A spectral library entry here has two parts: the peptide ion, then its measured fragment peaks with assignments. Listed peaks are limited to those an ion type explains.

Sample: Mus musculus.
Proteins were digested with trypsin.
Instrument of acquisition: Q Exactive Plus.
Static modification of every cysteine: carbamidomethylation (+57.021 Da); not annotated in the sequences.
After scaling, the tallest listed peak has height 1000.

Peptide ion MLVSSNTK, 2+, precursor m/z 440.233
mz:104.053, i:496, label:imm. M
mz:129.102, i:510, label:y1-H2O
mz:130.086, i:120, label:y1-NH3
mz:147.112, i:249, label:y1
mz:217.136, i:1000, label:a2
mz:245.131, i:314, label:b2
mz:248.160, i:75, label:y2
mz:362.202, i:52, label:y3
mz:431.233, i:57, label:b4
mz:449.234, i:104, label:y4
mz:518.254, i:51, label:y5-H2O
mz:536.266, i:465, label:y5
mz:618.313, i:50, label:y6-NH3
mz:635.336, i:781, label:y6
Certainty: 0.99

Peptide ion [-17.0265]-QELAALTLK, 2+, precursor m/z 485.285
mz:84.045, i:94, label:a1
mz:84.081, i:78, label:imm. K-NH3
mz:86.097, i:1000, label:imm. L/I
mz:101.071, i:47, label:imm. Q
mz:102.055, i:20, label:imm. E
mz:129.102, i:88, label:y1-H2O
mz:130.086, i:66, label:y1-NH3
mz:147.113, i:132, label:y1
mz:157.133, i:30, label:LA-CO internal
mz:185.128, i:26, label:LA internal
mz:187.143, i:23, label:LT-CO internal
mz:197.127, i:16, label:LT-H2O internal
mz:213.087, i:17, label:a2
mz:215.139, i:25, label:LT internal
mz:241.082, i:23, label:b2
mz:256.166, i:15, label:LAA internal
mz:260.196, i:63, label:y2
mz:268.165, i:23, label:ALT-H2O internal
mz:286.177, i:45, label:ALT internal
mz:326.170, i:55, label:a3
mz:354.166, i:145, label:b3
mz:357.213, i:19, label:AALT internal
mz:361.243, i:103, label:y3
mz:425.203, i:59, label:b4
mz:474.327, i:69, label:y4
mz:545.366, i:177, label:y5
mz:616.401, i:132, label:y6
mz:729.488, i:22, label:y7
Certainty: 0.99

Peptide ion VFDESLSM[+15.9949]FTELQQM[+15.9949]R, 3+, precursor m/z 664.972
mz:175.119, i:476, label:y1
mz:219.149, i:1000, label:a2
mz:247.145, i:141, label:b2
mz:322.154, i:135, label:y2
mz:332.107, i:111, label:DES internal
mz:362.169, i:135, label:b3
mz:386.212, i:193, label:y3-CH4SO
mz:445.194, i:129, label:DESL internal
mz:450.213, i:451, label:y3
mz:514.272, i:507, label:y4-CH4SO
mz:578.268, i:648, label:y4
mz:627.358, i:825, label:y5-CH4SO
mz:691.353, i:567, label:y5
mz:756.400, i:480, label:y6-CH4SO
mz:820.395, i:506, label:y6
mz:857.450, i:552, label:y7-CH4SO
mz:921.453, i:395, label:y7
mz:1004.513, i:461, label:y8-CH4SO
Certainty: 0.99

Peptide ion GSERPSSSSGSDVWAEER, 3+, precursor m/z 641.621
mz:145.060, i:49, label:b2
mz:159.091, i:253, label:imm. W
mz:175.119, i:261, label:y1
mz:287.134, i:53, label:y2-NH3
mz:304.160, i:260, label:y2
mz:337.150, i:176, label:y5-NH3²⁺
mz:345.663, i:43, label:y5²⁺
mz:430.205, i:104, label:b4
mz:433.204, i:142, label:y3
mz:504.240, i:608, label:y4
mz:558.730, i:61, label:b12-H2O²⁺
mz:567.740, i:43, label:b12²⁺
mz:690.319, i:1000, label:y5
mz:701.318, i:57, label:b7
mz:760.352, i:35, label:a8
mz:788.355, i:62, label:b8
mz:789.384, i:194, label:y6
mz:847.388, i:44, label:a9
mz:875.388, i:114, label:b9
mz:904.412, i:163, label:y7
mz:932.402, i:43, label:b10
mz:991.441, i:109, label:y8
mz:1116.443, i:41, label:b12-H2O
mz:1118.470, i:32, label:y10-NH3
mz:1134.461, i:684, label:b12
mz:1233.532, i:137, label:b13
Certainty: 0.99